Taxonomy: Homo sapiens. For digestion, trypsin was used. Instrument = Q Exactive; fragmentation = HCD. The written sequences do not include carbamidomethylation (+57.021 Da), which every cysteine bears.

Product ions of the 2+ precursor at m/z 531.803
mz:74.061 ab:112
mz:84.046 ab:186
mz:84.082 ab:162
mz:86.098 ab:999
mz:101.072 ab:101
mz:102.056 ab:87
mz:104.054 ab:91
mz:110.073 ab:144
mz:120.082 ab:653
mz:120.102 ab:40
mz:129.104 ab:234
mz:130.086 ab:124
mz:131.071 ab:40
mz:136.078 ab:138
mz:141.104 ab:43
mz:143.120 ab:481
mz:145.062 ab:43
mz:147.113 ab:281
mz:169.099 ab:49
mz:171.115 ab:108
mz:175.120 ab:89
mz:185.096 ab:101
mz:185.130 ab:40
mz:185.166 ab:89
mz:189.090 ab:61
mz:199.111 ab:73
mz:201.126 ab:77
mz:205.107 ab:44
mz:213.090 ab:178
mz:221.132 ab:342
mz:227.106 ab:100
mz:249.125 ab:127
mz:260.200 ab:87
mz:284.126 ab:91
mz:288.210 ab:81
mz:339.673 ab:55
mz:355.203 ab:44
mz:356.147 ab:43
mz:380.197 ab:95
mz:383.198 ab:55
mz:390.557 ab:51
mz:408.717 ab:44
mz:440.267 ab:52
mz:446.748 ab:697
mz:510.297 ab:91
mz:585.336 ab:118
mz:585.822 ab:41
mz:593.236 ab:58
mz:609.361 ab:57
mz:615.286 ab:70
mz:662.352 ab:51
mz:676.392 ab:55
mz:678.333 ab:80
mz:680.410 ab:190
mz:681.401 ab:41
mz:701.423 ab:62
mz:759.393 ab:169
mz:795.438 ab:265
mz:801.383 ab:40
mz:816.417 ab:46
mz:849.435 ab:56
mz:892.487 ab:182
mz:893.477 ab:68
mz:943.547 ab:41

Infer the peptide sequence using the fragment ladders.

The precursor appears at m/z 531.803 with charge 2+; its neutral mass is 1061.591 Da.

The y-ion series, read from the C-terminus, with a start of 19.018 (water plus a proton):
y1 147.113: +128.095 = K
y2 260.200: +113.087 = L/I
y4 510.297: +250.097 = a gap (could be S + Y, in either order)
y5 609.361: +99.064 = V
y6 680.410: +71.049 = A
y7 795.438: +115.028 = D
y8 892.487: +97.049 = P
Difference between MH+ and the last y ion: 170.11 = a gap (could be A + V, or G + L/I, in either order)

b series, reading in from the N-terminus, initial value a proton (1.007):
b2 171.115: +170.108 = a gap (could be A + V, or G + L/I, in either order)
b4 383.198: +212.083 = a gap (could be D + P, in either order)

Reading, N- to C-terminus: (170.108 Da)PDAV(250.097 Da)LK (unresolved stretches are given as masses). Any L could be I.

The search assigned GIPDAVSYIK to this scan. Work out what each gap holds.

GI accounts for the 170.108 gap (calc. 170.106).
SY accounts for the 250.097 gap (calc. 250.095).
Its calculated mass is 1061.576 Da, and the precursor gives 1061.591.

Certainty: almost certain, 99%
Annotated peaks:
  84.08 K-17 immonium
  86.10 L/I immonium
  129.10 y_1-18
  130.09 y_1-17
  136.08 Y immonium
  143.12 a_2
  147.11 y_1
  171.12 b_2
  185.10 int. PD-28
  213.09 int. PD
  260.20 y_2
  284.13 int. PDA
  355.20 a_4
  383.20 b_4
  446.75 y_8^2+
  510.30 y_4
  609.36 y_5
  680.41 y_6
  795.44 y_7
  892.49 y_8